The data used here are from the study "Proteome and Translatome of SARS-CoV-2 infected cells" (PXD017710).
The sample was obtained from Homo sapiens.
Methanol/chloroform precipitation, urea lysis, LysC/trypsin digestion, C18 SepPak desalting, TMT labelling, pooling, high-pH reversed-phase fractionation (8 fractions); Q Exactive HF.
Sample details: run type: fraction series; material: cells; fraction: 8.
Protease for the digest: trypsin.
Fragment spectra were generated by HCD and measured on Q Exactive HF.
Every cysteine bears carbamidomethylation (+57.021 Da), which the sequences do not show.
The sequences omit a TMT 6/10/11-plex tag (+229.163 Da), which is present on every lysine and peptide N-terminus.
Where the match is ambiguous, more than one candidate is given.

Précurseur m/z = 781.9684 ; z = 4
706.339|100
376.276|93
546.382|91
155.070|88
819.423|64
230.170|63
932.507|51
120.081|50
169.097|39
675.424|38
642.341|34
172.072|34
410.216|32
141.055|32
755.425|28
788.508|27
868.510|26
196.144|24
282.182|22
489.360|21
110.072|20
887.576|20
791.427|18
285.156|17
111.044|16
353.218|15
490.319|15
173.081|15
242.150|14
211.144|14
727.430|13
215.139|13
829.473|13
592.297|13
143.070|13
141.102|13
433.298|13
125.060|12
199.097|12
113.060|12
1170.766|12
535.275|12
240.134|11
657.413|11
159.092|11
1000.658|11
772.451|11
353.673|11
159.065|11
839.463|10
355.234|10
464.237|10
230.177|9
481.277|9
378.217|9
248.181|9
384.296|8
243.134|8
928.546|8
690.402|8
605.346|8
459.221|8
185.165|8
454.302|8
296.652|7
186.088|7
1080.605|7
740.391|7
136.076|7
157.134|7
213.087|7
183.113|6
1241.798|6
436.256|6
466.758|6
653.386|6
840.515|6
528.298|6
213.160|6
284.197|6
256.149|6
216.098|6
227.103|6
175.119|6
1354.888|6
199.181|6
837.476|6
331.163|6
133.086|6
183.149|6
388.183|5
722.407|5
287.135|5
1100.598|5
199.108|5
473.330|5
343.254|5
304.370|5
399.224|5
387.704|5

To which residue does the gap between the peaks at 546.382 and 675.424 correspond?
For a gap of 129.042, the match is glutamate (E), with residue mass 129.043.

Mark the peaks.
- y1, 376.276
- y2, 489.360
- y3, 546.382
- y4, 675.424
- y5, 788.508
- y6, 887.576
- y7, 1000.658
- y9, 1170.766
- y10, 1241.798
- y11, 1354.888
- b2, 464.237
- b3, 535.275
- b4, 592.297
- b5, 706.339
- b6, 819.423
- b7, 932.507
- b9, 1100.598
- y4-18, 657.413
- b4-64, 528.298
- b5-64, 642.341
- b6-64, 755.425
- b7-64, 868.510
- a6, 791.427
- IAG internal, 242.150
- IPA internal, 282.182
- AVI internal, 284.197
- GNI internal, 285.156
- TNA internal, 287.135
- PAIA internal, 353.218
- AVIA internal, 355.234
- ATTN internal, 388.183
- VLEG internal, 399.224
- intact tag, 230.170

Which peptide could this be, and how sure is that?
SM(ox)AGNIIPAIATTNAVIAGLIVLEGLK
Confidence in the match: 0.99

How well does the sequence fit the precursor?
Taking 781.9659 as the calculated m/z, the error equals +3.1 ppm.

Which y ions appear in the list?
y1, y2, y3, y4, y5, y6, y7, y9, y10 and y11.

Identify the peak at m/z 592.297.
The signal at m/z 592.297 corresponds to b4, namely the first 4 residues (SMAG), charge 1+.